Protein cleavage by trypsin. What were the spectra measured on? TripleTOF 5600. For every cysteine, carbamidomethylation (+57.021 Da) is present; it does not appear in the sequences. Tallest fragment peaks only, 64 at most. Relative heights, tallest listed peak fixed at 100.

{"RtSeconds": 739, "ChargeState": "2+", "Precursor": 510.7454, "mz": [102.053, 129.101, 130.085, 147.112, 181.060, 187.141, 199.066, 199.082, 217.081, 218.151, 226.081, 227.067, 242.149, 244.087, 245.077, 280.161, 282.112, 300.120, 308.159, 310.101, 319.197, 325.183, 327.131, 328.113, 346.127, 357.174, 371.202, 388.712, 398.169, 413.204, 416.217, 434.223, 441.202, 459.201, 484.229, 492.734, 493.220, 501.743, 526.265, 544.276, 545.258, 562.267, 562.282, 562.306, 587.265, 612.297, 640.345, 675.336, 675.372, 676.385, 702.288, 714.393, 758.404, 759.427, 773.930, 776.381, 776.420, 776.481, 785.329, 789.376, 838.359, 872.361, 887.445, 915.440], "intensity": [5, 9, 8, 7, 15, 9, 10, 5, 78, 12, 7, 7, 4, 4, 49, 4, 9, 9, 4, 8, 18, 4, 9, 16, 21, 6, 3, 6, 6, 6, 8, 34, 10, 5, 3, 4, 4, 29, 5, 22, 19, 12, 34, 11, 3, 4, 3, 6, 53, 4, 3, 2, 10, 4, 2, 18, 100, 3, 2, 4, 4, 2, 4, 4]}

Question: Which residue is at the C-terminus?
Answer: Lysine (K)

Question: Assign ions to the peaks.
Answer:
- y_1 +K, 147.11
- y_2 +A, 218.15
- y_3 +T, 319.20
- y_4 +D, 434.22
- y_5 +Q, 562.28
- y_6 +L, 675.37
- y_7 +T, 776.42
- y_7^2, 388.71
- b_2 +DE, 245.08
- b_3 +T, 346.13
- b_4 +L, 459.20
- b_5 +Q, 587.27
- b_6 +D, 702.29
- y_1-H2O, 129.10
- y_1-NH3, 130.09
- y_4-H2O, 416.22
- y_5-H2O, 544.28
- y_5-NH3, 545.26
- y_7-H2O, 758.40
- y_8-H2O, 887.45
- b_2-H2O, 227.07
- b_3-H2O, 328.11
- b_4-H2O, 441.20
- b_7-H2O, 785.33
- a_2, 217.08
- parent-H2O^2, 501.74
- internal LQ, 242.15
- internal LQD, 357.17
- Imm-E, 102.05

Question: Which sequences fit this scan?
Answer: {"DETLQDTAK": "99%"}

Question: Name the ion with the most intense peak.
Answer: The peak at m/z 776.420 is y_7: the last 7 residues (TLQDTAK), charge 1+.